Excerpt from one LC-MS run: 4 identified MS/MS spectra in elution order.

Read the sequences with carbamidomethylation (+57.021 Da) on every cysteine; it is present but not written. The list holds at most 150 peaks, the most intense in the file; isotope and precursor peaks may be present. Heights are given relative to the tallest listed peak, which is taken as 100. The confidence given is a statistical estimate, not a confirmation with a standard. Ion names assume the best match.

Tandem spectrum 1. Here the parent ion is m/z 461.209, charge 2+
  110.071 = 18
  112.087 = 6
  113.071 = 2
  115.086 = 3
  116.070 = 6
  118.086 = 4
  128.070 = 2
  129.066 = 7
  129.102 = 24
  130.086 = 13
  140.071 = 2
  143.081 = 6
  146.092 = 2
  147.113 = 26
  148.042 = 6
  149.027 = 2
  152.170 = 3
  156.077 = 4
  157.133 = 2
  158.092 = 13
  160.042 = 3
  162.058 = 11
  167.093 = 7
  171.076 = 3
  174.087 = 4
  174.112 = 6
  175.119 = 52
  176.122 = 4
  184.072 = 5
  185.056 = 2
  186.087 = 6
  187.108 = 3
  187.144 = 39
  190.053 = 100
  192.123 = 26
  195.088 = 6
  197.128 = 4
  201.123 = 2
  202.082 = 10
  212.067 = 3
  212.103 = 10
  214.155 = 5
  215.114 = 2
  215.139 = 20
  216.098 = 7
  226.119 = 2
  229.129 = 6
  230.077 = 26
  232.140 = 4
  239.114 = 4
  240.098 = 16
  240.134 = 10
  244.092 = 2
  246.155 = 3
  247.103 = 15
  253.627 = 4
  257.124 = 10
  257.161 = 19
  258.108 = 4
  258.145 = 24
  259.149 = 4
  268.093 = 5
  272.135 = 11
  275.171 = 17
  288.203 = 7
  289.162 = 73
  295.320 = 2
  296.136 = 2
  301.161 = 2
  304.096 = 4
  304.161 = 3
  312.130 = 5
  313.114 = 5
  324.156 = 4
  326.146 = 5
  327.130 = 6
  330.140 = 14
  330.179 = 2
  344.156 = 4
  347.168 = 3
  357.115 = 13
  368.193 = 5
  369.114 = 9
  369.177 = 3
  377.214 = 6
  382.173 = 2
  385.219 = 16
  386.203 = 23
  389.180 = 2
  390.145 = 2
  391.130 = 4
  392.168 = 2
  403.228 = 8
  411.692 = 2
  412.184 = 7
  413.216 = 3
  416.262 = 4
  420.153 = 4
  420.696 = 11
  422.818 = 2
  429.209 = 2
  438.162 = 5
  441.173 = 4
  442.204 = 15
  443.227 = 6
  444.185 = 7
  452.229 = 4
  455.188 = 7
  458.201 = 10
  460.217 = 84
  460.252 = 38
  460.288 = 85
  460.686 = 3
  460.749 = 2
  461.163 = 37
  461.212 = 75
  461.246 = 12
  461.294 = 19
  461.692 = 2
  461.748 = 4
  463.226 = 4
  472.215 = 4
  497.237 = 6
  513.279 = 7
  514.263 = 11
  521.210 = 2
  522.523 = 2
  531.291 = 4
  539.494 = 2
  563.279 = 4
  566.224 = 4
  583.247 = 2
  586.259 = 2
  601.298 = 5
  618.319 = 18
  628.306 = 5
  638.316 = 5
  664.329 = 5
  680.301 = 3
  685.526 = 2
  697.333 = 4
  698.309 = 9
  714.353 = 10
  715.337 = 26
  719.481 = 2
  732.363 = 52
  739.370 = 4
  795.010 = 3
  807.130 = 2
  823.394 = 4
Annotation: 129.102 = y_1-H2O, 130.086 = y_1-NH3, 147.113 = y_1, 162.058 = a_1, 190.053 = b_1, 240.098 = b_2-CH4SO, 257.161 = y_2-H2O, 258.145 = y_2-NH3, 259.149 = y_2-NH3 13C, 275.171 = y_2, 304.096 = b_2, 312.130 = internal NSQ-H2O, 326.146 = internal SQQ-H2O, 327.130 = b_3-CH4SO, 330.140 = internal NSQ, 344.156 = internal SQQ, 385.219 = y_3-H2O, 386.203 = y_3-NH3, 391.130 = b_3, 403.228 = y_3, 429.209 = parent-CH4SO(2+), 455.188 = b_4-CH4SO, 458.201 = internal NSQQ, 461.212 = parent(2+), 472.215 = internal SQQQ, 513.279 = y_4-H2O, 514.263 = y_4-NH3, 531.291 = y_4, 583.247 = b_5-CH4SO, 601.298 = y_5-NH3, 618.319 = y_5, 714.353 = y_6-H2O, 715.337 = y_6-NH3, 732.363 = y_6
First choice: (ac)-M(ox)NSQQQK
Confidence: 99%
Likely co-fragmented peptide: HGTTHGQTADTTR, charge 3, m/z 461.55; its peaks: 175.119 = y_1, 195.088 = b_2, 296.136 = b_3, 377.214 = y_3, 563.279 = y_5, 664.329 = y_6

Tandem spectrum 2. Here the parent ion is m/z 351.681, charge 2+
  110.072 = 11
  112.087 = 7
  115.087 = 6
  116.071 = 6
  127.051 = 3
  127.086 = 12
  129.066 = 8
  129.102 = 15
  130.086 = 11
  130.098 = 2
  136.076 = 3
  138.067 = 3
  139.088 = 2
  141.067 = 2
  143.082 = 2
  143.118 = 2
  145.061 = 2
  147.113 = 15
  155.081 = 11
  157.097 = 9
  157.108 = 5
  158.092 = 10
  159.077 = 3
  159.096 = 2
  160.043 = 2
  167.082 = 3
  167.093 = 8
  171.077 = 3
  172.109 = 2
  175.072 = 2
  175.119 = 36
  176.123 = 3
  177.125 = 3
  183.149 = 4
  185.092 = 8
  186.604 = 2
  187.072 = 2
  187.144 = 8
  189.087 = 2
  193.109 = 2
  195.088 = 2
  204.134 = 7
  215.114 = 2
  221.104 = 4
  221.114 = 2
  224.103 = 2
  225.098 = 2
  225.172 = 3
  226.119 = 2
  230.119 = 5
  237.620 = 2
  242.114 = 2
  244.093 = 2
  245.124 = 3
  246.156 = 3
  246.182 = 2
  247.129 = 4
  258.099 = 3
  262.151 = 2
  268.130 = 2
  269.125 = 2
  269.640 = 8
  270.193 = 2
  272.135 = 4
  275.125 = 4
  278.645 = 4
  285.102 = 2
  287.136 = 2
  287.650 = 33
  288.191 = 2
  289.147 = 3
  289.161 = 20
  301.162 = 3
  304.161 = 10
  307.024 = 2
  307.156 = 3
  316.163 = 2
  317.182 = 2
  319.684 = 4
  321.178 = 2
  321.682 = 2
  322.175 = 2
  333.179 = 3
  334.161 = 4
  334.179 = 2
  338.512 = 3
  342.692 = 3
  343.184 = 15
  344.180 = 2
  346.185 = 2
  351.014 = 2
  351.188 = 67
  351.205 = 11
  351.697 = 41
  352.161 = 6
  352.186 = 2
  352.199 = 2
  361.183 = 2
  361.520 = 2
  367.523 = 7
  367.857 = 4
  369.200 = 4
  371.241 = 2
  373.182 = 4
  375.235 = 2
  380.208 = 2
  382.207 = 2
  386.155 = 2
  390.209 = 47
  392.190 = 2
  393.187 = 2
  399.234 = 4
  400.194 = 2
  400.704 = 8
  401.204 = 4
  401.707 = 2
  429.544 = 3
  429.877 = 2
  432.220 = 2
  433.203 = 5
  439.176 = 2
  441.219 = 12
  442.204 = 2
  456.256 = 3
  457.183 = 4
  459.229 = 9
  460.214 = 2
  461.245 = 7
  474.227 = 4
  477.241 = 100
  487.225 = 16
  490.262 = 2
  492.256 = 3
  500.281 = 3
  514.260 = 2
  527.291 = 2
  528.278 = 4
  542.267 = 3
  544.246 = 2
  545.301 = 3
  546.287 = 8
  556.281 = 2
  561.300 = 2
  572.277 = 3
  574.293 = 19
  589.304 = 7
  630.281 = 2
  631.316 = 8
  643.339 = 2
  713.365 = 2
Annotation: 112.087 = R-NH3 immonium, 127.086 = internal GP-CO, 129.066 = b_2, 141.067 = internal TG-H2O, 155.081 = internal GP, 157.097 = internal PS-CO, 157.108 = y_1-H2O, 158.092 = y_1-NH3, 159.077 = internal TG, 159.096 = y_1-NH3 13C, 167.082 = internal PS-H2O, 171.077 = internal ST-H2O, 175.119 = y_1, 176.123 = y_1 13C, 185.092 = internal PS, 186.604 = y_4-H2O(2+), 189.087 = internal ST, 215.114 = y_2-NH3, 224.103 = internal GPS-H2O, 226.119 = b_3, 230.119 = y_5-H2O(2+), 242.114 = internal GPS, 272.135 = y_3-NH3, 278.645 = y_6-H2O(2+), 287.650 = y_6(2+), 289.161 = y_3, 307.156 = y_7-H2O(2+), 316.163 = y_7(2+), 373.182 = y_4-NH3, 390.209 = y_4, 459.229 = y_5-H2O, 460.214 = y_5-NH3, 477.241 = y_5, 556.281 = y_6-H2O, 574.293 = y_6, 631.316 = y_7
First choice: AGPSTGGR
Confidence: 99%

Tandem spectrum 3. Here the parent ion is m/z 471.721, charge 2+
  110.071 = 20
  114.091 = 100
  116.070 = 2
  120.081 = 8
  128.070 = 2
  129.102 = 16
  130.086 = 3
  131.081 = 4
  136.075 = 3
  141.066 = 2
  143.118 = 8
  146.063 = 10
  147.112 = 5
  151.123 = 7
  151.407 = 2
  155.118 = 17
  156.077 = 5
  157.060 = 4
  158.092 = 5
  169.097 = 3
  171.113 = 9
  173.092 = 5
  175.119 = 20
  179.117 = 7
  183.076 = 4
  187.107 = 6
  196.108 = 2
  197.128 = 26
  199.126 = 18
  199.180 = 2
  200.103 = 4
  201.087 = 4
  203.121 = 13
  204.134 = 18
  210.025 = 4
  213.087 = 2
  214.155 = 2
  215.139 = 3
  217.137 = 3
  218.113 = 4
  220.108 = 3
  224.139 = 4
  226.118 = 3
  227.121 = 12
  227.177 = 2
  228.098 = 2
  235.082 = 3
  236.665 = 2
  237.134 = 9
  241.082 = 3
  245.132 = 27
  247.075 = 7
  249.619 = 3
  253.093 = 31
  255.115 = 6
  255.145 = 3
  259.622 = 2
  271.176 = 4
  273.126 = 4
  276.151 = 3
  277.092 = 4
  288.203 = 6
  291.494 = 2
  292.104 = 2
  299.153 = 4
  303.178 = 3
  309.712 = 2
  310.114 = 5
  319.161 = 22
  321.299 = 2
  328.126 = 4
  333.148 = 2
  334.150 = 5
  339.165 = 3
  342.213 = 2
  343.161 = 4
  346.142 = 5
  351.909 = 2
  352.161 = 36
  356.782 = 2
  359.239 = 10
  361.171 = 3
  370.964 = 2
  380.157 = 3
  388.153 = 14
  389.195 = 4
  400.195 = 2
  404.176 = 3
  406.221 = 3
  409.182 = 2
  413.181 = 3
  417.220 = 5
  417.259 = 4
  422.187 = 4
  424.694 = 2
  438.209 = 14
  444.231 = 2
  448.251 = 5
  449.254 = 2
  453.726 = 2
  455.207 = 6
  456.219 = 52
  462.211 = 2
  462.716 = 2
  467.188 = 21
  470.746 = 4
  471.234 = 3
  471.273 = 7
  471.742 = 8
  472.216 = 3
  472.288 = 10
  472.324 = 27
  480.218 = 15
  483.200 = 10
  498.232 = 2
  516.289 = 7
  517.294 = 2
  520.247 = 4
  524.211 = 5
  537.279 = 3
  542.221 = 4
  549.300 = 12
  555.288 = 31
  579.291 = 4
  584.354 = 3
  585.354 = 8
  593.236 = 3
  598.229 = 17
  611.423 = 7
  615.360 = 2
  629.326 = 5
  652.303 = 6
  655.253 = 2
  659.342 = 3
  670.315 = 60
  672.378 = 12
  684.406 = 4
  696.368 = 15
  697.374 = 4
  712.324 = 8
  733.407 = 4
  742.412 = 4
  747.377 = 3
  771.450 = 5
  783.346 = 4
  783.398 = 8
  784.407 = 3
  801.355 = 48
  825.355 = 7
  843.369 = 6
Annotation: 110.071 = H immonium, 114.091 = a_1, 129.102 = y_1-H2O, 130.086 = y_1-NH3, 147.112 = y_1, 187.107 = y_2-NH3, 204.134 = y_2, 237.134 = internal VH, 245.132 = a_2, 247.075 = internal MD, 253.093 = internal HD, 255.115 = b_2-H2O, 273.126 = b_2, 310.114 = internal HDG, 319.161 = y_3, 346.142 = internal MDV, 352.161 = internal DVH, 388.153 = b_3, 409.182 = internal VHDG, 438.209 = y_4-H2O, 456.219 = y_4, 462.716 = parent-H2O(2+), 467.188 = internal DVHD, 483.200 = internal MDVH, 537.279 = y_5-H2O, 555.288 = y_5, 652.303 = y_6-H2O, 670.315 = y_6, 783.346 = y_7-H2O, 801.355 = y_7
First choice: (ac)-VMDVHDGK
Confidence: 99%

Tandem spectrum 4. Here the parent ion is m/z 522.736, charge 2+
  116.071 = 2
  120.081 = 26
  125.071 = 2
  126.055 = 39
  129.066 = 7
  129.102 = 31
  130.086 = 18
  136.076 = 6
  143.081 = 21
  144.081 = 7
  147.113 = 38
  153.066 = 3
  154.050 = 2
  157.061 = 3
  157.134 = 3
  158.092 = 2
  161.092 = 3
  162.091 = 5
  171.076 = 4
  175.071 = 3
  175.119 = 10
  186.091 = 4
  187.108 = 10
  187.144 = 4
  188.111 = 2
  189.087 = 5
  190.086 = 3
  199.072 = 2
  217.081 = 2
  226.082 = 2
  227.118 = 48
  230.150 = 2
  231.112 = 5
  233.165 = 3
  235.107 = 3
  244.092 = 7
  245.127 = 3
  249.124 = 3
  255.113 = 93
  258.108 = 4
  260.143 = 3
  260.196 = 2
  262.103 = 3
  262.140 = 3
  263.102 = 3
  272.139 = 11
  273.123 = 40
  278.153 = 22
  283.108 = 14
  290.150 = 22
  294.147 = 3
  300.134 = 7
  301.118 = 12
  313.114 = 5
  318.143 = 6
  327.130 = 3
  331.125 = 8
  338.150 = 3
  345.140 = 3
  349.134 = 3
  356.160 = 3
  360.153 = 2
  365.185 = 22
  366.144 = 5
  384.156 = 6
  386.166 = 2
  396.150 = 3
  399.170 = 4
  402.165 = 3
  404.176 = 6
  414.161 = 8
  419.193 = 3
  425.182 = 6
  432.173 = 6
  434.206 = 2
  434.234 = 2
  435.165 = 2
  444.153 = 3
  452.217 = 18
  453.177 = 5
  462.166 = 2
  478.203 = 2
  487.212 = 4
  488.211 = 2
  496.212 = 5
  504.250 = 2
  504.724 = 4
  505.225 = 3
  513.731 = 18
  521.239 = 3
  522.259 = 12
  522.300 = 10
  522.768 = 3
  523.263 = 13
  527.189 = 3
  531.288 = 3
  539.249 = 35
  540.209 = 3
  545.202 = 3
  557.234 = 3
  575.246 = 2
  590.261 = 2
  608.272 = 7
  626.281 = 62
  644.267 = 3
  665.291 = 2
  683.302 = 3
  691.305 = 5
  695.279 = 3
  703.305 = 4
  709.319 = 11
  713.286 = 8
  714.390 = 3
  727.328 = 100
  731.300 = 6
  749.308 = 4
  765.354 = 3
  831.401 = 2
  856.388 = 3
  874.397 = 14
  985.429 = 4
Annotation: 120.081 = F immonium, 129.102 = y_1-H2O, 130.086 = y_1-NH3, 143.081 = a_1, 147.113 = y_1, 157.061 = internal SS-H2O, 161.092 = internal TS-CO, 171.076 = b_1, 175.071 = internal SS, 189.087 = internal TS, 231.112 = internal FT-H2O, 244.092 = internal SSS-H2O, 249.124 = internal FT, 260.143 = y_2-H2O, 262.103 = internal SSS, 278.153 = y_2, 290.150 = a_2, 300.134 = b_2-H2O, 301.118 = b_2-NH3, 318.143 = b_2, 349.134 = internal SSSS, 365.185 = y_3, 402.165 = b_3-NH3, 419.193 = b_3, 434.206 = y_4-H2O, 452.217 = y_4, 513.731 = parent-H2O(2+), 539.249 = y_5, 575.246 = b_5-H2O, 608.272 = y_6-H2O, 626.281 = y_6, 709.319 = y_7-H2O, 727.328 = y_7, 749.308 = b_7-H2O, 856.388 = y_8-H2O, 874.397 = y_8
First choice: (ac)-QFTSSSSMK
Confidence: 99%

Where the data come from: The analysed material came from Homo sapiens. The sample: clinical group: histologically normal; time: adult; material: urinary bladder; extract: SDS-PAGE gel protein fractionation; method: gel fractionation, LTQ Orbitrap Elite; fraction: 01. The proteins were cleaved with trypsin. Fragmented using HCD.